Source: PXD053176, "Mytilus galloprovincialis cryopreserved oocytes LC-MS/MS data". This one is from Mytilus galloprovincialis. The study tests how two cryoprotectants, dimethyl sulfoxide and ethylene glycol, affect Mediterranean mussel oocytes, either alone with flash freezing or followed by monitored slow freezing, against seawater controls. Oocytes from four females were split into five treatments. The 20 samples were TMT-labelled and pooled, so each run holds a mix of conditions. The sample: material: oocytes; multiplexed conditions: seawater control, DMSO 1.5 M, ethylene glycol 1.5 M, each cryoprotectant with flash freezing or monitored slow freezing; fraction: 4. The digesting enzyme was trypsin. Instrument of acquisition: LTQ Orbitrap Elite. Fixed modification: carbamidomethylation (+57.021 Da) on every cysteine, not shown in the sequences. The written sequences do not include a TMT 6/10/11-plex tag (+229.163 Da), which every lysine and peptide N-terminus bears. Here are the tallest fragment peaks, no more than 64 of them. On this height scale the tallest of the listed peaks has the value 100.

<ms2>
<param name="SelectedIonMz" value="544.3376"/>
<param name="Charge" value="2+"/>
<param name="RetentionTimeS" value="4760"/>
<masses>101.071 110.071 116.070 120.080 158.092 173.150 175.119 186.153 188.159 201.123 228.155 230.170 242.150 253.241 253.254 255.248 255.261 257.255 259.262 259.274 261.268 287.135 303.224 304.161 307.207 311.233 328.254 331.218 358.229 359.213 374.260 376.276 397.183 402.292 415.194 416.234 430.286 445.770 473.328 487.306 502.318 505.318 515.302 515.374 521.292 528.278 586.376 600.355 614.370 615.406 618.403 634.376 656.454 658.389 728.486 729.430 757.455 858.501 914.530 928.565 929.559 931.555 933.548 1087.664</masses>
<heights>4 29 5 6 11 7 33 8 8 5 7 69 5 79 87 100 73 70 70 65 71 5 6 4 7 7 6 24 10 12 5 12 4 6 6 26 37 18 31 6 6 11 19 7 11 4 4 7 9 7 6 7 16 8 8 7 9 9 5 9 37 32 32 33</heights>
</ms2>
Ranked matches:
#1 TVILQER (very likely, 90%)
Modified residues: only the fixed ones; Calculated mass: 1086.6600 Da; Explained intensity: 21%; Backbone bonds with an ion: 5 of 6; Source protein: Signal recognition particle receptor subunit alpha (MGAL_10B015751, A0A8B6DKL4); Location: 35-41; Taxon: Mytilus galloprovincialis; Order not shown by the fragments: none
Fragment ions: Q immonium at 101.07, y1-NH3 at 158.09, y1 at 175.12, tag ion at 230.17, y2-NH3 at 287.14, a1 at 303.22, y2 at 304.16, b1 at 331.22, a2 at 402.29, y3-NH3 at 415.19, b2 at 430.29, a3 at 515.37, y4-NH3 at 528.28, b4 at 656.45, y5 at 658.39, y6 at 757.46, p at 1087.66